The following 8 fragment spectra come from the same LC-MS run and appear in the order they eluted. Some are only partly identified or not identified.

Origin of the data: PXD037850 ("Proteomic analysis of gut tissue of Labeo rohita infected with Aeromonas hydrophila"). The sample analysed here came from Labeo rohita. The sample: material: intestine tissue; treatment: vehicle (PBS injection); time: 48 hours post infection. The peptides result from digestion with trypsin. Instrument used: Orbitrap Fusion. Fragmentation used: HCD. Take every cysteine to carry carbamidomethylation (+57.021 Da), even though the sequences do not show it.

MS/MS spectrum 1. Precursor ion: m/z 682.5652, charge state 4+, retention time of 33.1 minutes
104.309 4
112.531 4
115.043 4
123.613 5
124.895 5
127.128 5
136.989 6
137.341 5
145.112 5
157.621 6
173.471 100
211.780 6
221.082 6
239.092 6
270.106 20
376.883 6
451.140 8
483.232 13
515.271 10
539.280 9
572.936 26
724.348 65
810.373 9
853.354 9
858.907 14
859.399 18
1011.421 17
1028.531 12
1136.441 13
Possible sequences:
1) GTPGPKGDDGEPGDPGTDNNRP[Oxidation]GPPGPR (prob. 20%)
2) GTPGPKGDDGEPGDPGTDNNRPGPP[Oxidation]GPR (prob. 10%)
Positional isomers that this scan does not fully resolve.
Assigned peaks under the best match: int PGD = 270.106, y(14)(3+) = 483.232, y(10)(2+) = 539.280, y(17)(3+) = 572.936, y(14)(2+) = 724.348, y(16)(2+) = 810.373, y(17)(2+) = 858.907, b(11) = 1011.421

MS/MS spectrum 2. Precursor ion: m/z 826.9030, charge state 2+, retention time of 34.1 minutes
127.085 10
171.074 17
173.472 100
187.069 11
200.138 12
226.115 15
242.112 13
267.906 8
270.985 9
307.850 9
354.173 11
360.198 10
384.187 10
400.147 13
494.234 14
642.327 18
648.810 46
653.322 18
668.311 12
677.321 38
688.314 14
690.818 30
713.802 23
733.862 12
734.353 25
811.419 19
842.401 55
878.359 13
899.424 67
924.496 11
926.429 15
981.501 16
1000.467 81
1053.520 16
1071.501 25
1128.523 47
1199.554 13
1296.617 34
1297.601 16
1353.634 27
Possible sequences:
1) GEIGPAGATGP[Oxidation]SGPQGQR (prob. 70%)
Assigned peaks: int GP[Oxidation] = 171.074, b(2) = 187.069, int PQ = 226.115, int SGP = 242.112, y(3) = 360.198, y(6) = 642.327, y(14)(2+) = 648.810, b(8) = 653.322, y(15)-H2O(2+) = 668.311, y(15)(2+) = 677.321, y(16)(2+) = 733.862, y(8) = 842.401, y(9) = 899.424, y(10) = 1000.467, y(11) = 1071.501, y(12) = 1128.523, y(13) = 1199.554, y(14) = 1296.617, y(15) = 1353.634

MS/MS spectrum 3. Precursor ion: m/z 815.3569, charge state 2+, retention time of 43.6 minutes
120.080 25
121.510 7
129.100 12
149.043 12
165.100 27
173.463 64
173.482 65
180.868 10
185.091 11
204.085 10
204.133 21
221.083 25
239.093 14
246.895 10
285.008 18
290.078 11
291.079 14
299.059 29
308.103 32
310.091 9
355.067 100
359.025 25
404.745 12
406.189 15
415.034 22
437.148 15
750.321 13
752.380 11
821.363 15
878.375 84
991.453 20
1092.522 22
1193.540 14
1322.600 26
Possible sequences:
1) FCETTIGATNESN[Deamidated]GK (prob. 98%)
Assigned peaks: imm(F) = 120.080, y(1)-H2O = 129.100, y(2) = 204.133, b(2) = 308.103, y(4) = 406.189, b(3) = 437.148, y(7) = 750.321, y(8) = 821.363, y(9) = 878.375, y(10) = 991.453, y(11) = 1092.522, y(12) = 1193.540, y(13) = 1322.600

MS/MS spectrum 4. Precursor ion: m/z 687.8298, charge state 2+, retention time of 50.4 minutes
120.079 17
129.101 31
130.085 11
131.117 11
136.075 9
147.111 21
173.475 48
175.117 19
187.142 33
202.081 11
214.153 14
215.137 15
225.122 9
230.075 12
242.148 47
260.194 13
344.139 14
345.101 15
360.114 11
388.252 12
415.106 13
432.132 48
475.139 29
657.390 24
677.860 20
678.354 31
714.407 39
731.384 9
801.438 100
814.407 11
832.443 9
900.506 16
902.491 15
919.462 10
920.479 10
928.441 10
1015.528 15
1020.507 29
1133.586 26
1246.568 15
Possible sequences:
1) [Carbamyl]-SNDDVSGPATQLK (prob. 70%)
Assigned peaks: y(1)-H2O = 129.101, y(1)-NH3 = 130.085, y(1) = 147.111, y(2) = 260.194, int NDD = 345.101, b(3) = 360.114, y(3) = 388.252, b(4) = 475.139, y(6) = 657.390, y(7) = 714.407, y(8) = 801.438, y(9) = 900.506, y(10) = 1015.528

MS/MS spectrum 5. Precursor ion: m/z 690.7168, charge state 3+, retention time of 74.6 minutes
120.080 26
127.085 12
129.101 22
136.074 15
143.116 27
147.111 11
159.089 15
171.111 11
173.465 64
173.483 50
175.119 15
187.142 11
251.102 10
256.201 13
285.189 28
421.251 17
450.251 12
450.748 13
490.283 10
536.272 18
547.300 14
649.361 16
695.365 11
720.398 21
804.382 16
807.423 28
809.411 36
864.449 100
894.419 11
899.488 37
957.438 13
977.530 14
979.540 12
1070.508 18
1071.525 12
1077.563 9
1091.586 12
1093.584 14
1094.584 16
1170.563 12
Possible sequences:
1) [Carbamyl]-IKPKPSADVNIGSALDFVR (prob. 85%)
Assigned peaks: imm(F) = 120.080, a(1) = 129.101, int IG-CO = 143.116, int IG = 171.111, y(1) = 175.119, b(2) = 285.189, y(3) = 421.251, b(9)(2+) = 490.283, y(4) = 536.272, b(10)(2+) = 547.300, y(5) = 649.361, y(6) = 720.398, y(7) = 807.423, y(8) = 864.449, y(9) = 977.530, b(9) = 979.540, y(10) = 1091.586, b(10) = 1093.584, b(10)+i = 1094.584

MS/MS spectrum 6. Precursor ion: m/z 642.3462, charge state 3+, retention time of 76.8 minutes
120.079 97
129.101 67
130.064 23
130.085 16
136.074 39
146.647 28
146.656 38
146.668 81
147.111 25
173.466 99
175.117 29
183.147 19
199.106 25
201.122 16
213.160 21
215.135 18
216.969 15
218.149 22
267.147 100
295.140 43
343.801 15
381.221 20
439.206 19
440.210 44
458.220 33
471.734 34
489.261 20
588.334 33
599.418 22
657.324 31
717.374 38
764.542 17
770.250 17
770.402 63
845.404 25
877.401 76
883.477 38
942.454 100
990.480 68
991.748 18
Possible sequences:
1) LPPGEYLIVPSTFEPHK at M+1 (prob. 90%)
Assigned peaks: imm(F) = 120.079, y(1)-H2O = 129.101, y(1)-NH3 = 130.085, imm(Y) = 136.074, y(1) = 147.111, a(2) = 183.147, y(2)-NH3 = 267.147, y(3) = 381.221, y(8)(2+) = 471.734, b(6) = 657.324, b(7) = 770.402, y(7) = 845.404, b(8) = 883.477, y(8) = 942.454

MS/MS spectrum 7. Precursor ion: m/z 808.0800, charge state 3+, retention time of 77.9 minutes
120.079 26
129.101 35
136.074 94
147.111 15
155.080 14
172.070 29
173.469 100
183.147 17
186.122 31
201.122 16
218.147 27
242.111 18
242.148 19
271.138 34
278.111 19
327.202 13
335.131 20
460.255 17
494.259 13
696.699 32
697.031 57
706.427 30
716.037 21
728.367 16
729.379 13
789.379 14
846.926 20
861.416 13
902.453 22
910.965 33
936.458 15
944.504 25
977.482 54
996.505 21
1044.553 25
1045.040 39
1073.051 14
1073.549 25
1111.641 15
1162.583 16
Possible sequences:
1) [Carbamyl]-AYGPGLQSSGLSVGKPAEFTVDAK (prob. 35%)
Assigned peaks: imm(F) = 120.079, y(1)-H2O = 129.101, imm(Y) = 136.074, y(1) = 147.111, y(2)-NH3 = 201.122, y(2) = 218.147, b(2) = 278.111, b(3) = 335.131, y(21)(3+) = 696.699, y(21)(3+)+i = 697.031, y(18)-NH3(2+) = 902.453, y(18)(2+) = 910.965, b(19)-H2O(2+) = 936.458, y(9) = 977.482, y(22)(2+) = 1073.051, y(22)(2+)+i = 1073.549

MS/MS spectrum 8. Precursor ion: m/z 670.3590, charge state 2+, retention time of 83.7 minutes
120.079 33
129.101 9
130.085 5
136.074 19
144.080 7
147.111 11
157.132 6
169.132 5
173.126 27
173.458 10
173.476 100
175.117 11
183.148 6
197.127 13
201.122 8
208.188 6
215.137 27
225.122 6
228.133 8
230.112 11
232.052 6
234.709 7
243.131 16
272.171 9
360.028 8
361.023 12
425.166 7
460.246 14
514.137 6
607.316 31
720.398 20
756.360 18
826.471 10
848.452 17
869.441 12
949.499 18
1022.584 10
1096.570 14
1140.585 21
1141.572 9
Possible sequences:
1) ELFTQIFSTPR at M+1 (prob. 99%)
Assigned peaks: imm(F) = 120.079, y(1) = 175.117, a(2) = 215.137, b(2)-H2O = 225.122, b(2) = 243.131, y(2) = 272.171, y(4) = 460.246, y(5) = 607.316, y(6) = 720.398, y(7) = 848.452, y(8) = 949.499, y(9) = 1096.570